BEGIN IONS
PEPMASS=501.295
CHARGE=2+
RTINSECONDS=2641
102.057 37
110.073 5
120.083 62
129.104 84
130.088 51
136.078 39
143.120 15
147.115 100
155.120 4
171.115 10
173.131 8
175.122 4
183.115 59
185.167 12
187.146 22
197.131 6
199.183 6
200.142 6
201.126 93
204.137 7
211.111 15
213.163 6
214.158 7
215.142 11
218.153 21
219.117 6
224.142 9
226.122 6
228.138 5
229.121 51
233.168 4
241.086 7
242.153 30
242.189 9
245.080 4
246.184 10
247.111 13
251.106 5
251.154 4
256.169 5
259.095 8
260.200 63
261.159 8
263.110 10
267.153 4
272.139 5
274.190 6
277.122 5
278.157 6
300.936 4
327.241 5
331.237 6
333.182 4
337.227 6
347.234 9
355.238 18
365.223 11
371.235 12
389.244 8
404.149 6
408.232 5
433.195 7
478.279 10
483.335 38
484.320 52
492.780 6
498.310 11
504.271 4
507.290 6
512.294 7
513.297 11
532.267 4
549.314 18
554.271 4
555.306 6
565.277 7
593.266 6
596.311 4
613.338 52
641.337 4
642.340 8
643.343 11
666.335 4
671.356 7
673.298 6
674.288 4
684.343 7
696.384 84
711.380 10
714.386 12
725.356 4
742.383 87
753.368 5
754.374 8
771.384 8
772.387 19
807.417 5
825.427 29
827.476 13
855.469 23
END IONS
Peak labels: 147.115: y1 | 260.200: y2 | 389.244: y3 | 504.271: y4 | 272.139: b2 | 498.310: b4 | 613.338: b5 | 742.383: b6 | 855.469: b7 | 129.104: y1-H2O | 130.088: y1-NH3 | 242.189: y2-H2O | 371.235: y3-H2O | 596.311: b5-NH3 | 725.356: b6-NH3 | 714.386: a6 | 827.476: a7 | 492.780: parent-NH3^2 | 102.057: imm. E
Shortlist:
* RDLIDELK | 98%
Modifications: none
Chemical formula: C43H76N12O15
Theoretical neutral mass: 1000.5553 Da
Explained intensity: 35%
Bond coverage: 5 of 7
Stretches of unproven order: R1-D2

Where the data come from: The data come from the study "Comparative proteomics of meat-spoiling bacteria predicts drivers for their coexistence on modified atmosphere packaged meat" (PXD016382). Recorded for this sample: material: bacterial cells; medium: meat simulation medium; time: exponential growth phase. Cleavage enzyme: trypsin. Fragment spectra were generated by HCD and measured on Q Exactive HF-X.